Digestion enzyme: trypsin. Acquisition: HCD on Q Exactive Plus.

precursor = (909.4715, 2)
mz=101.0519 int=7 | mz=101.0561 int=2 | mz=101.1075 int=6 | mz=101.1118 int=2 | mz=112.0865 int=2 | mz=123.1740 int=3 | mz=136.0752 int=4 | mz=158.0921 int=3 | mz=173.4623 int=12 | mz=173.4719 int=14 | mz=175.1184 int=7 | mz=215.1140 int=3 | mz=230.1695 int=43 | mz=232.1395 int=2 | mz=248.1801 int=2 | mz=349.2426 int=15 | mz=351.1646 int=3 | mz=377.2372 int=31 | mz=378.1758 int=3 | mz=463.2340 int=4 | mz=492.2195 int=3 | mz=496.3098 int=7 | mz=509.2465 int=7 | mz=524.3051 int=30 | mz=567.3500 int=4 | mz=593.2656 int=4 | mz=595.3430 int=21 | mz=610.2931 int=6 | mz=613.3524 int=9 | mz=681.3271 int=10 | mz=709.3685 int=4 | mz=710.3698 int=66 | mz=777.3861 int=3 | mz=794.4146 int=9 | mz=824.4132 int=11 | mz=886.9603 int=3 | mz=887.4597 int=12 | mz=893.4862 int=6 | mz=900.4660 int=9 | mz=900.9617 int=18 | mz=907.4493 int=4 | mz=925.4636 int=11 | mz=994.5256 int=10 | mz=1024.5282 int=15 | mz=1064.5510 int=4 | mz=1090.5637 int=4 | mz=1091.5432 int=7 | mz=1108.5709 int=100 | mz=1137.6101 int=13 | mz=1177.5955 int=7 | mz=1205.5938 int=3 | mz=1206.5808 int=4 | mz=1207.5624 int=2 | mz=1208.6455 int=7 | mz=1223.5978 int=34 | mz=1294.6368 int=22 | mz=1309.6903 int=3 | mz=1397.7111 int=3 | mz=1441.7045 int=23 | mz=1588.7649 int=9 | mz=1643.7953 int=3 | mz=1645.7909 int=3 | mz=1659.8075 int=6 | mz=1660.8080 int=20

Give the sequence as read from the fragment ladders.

Precursor m/z 909.4715, charge 2+, neutral mass 1816.928 Da.

y series, read from the C-terminus, beginning at water plus a proton (19.018):
y1 175.1184: +156.1006 = R
y2 232.1395: +57.0211 = G
y? 509.2465: +277.1070 = a gap (could be N + Y, in either order)
y? 610.2931: +101.0466 = T
y? 681.3271: +71.0340 = A
y? 794.4146: +113.0875 = L/I
y? 893.4862: +99.0716 = V
y? 994.5256: +101.0394 = T
y? 1108.5709: +114.0453 = N
y? 1223.5978: +115.0269 = tentatively D
y? 1294.6368: +71.0390 = A
y? 1441.7045: +147.0677 = F
From the end of the y ladder to the whole peptide (MH+): 376.23 = F with the terminal +229.16

b series, N-terminal residue first, counted from a proton (1.007):
b1 377.2372: +376.2299 = F with the terminal +229.16
b2 524.3051: +147.0679 = F
b3 595.3430: +71.0379 = A
b4 710.3698: +115.0268 = tentatively D
b5 824.4132: +114.0434 = N
b6 925.4636: +101.0504 = T
b7 1024.5282: +99.0646 = V
b8 1137.6101: +113.0819 = L/I
b9 1208.6455: +71.0354 = A
b10 1309.6903: +101.0448 = T

That gives [TMT6plex]-FFA[gap 115.0268]NTVLAT[gap 277.1070]GR; these steps do not settle the rest. Any L could be I.

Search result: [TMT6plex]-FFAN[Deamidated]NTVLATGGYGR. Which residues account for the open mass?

The gap of 115.0268 is N[Deamidated], calculated 115.027.
The gap of 277.1070 is GGY, calculated 277.106.
Total: 1816.931 Da calculated, 1816.928 Da from the precursor.

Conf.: very high
Labelled peaks:
  175.1184 y(1) +R
  232.1395 y(2) +G
  509.2465 y(5) +GGY
  610.2931 y(6) +T
  681.3271 y(7) +A
  794.4146 y(8) +L
  893.4862 y(9) +V
  994.5256 y(10) +T
  1108.5709 y(11) +N
  1223.5978 y(12) +N[Deamidated]
  1294.6368 y(13) +A
  1441.7045 y(14) +F
  377.2372 b(1) +[TMT6plex]-F
  524.3051 b(2) +F
  595.3430 b(3) +A
  710.3698 b(4) +N[Deamidated]
  824.4132 b(5) +N
  925.4636 b(6) +T
  1024.5282 b(7) +V
  1137.6101 b(8) +L
  1208.6455 b(9) +A
  1309.6903 b(10) +T
  158.0921 y(1)-NH3
  215.1140 y(2)-NH3
  378.1758 y(3)-NH3
  492.2195 y(5)-NH3
  593.2656 y(6)-NH3
  777.3861 y(8)-NH3
  1090.5637 y(11)-H2O
  1091.5432 y(11)-NH3
  1205.5938 y(12)-H2O
  1206.5808 y(12)-NH3
  907.4493 b(6)-H2O
  349.2426 a(1)
  496.3098 a(2)
  567.3500 a(3)
  900.4660 parent-H2O²⁺
  900.9617 parent-NH3²⁺
  112.0865 immonium R-NH3
  136.0752 immonium Y
  230.1695 intact tag